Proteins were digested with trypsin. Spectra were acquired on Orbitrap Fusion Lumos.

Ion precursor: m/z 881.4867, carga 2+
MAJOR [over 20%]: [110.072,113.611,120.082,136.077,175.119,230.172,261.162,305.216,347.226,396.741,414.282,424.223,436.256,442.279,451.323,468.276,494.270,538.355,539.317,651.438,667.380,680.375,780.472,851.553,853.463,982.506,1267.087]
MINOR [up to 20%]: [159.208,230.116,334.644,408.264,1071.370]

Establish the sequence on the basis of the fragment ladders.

For the precursor at m/z 881.4867 in charge state 2+, the neutral mass is 1760.959 Da.

y-ion ladder, read starting at the C-terminus, from H2O plus a proton (19.018):
y1 451.323: +432.305 = K(+304.21)
y3 651.438: +200.115 = a gap that fits L/I + S, or T + V (order open)
y4 780.472: +129.034 = E
Between the last y ion and the whole peptide (MH+): 981.49 = an unread stretch

b ions read from the N-terminal end; the starting point is a proton (1.007):
b1 468.276: +467.269 = Y with the terminal +304.21
b2 539.317: +71.041 = A
b3 667.380: +128.063 = Q
b4 853.463: +186.083 = W
b5 982.506: +129.043 = E

What the steps support is (tmtpro)-YAQWEE<gap 200.115>K(tmtpro); they leave the rest open.

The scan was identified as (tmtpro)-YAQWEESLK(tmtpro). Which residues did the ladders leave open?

- SL: calculated 200.116, observed 200.115
Peptide mass: 1760.959 Da (calculated).

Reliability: 99%
Peaks accounted for: 451.323 is y1 | 651.438 is y3 | 667.380 is b3 | 305.216 is tag ion | 982.506 is b5 | 468.276 is b1 | 136.077 is Imm-Y | 539.317 is b2 | 853.463 is b4 | 780.472 is y4